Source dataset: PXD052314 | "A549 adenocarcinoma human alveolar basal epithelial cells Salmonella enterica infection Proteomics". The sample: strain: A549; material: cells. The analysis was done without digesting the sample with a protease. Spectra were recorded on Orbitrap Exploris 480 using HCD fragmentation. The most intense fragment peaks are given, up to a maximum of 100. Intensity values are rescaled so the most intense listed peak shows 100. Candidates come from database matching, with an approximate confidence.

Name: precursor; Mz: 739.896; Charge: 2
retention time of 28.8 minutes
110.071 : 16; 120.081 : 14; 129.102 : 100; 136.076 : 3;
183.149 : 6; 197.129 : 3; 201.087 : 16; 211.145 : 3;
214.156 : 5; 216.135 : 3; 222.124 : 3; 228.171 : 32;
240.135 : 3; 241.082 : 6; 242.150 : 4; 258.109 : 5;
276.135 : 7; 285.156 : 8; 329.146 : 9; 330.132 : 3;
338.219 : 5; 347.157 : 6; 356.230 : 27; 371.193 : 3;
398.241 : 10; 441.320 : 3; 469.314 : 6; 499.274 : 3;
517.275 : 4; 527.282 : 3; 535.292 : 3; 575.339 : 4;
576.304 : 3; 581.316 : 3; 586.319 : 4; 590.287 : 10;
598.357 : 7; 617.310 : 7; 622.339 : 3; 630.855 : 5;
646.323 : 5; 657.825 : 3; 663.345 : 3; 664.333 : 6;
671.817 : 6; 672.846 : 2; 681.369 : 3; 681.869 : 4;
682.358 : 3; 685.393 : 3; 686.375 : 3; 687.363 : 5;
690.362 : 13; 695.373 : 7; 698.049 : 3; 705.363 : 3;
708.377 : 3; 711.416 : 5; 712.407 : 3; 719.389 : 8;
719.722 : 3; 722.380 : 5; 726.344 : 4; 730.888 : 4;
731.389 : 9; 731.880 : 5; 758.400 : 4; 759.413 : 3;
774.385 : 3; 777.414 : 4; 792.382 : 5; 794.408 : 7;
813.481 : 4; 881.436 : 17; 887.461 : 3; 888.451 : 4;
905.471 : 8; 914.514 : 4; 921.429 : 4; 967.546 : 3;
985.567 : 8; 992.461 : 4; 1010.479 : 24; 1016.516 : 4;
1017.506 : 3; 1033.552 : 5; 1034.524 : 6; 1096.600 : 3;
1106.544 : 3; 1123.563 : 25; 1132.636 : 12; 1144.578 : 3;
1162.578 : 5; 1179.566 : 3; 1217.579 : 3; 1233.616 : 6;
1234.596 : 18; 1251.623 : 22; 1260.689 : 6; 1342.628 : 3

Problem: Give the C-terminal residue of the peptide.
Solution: It is alanine (A).

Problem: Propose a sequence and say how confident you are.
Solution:
#1 VKQIESKTAFQEA - almost certain

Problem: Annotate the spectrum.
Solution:
immonium F 120.08
y2-H2O 201.09
b2-NH3 211.15
internal QI-CO 214.16
internal SK 216.14
b2 228.17
internal QI 242.15
internal QE 258.11
internal FQ 276.14
y3-H2O 329.15
y3-NH3 330.13
b3-H2O 338.22
y3 347.16
b3 356.23
internal QIE 371.19
b7-H2O^2 398.24
a4 441.32
b4 469.31
b5 598.36
y11-H2O^2 617.31
b11-NH3^2 622.34
b11^2 630.86
b6 685.39
y12^2 690.36
b12^2 695.37
parent-H2O^2 730.89
parent-NH3^2 731.39
y7 794.41
b7 813.48
y8 881.44
b9 985.57
y9-H2O 992.46
y9 1010.48
y10-NH3 1106.54
y10 1123.56
b10 1132.64
y11-H2O 1233.62
y11-NH3 1234.60
y11 1251.62
b11 1260.69

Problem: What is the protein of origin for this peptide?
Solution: Thioredoxin (TXN, P10599, Homo sapiens), residues 2 to 14.

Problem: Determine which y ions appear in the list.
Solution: y3, y7, y8, y9, y10, y11 and y12.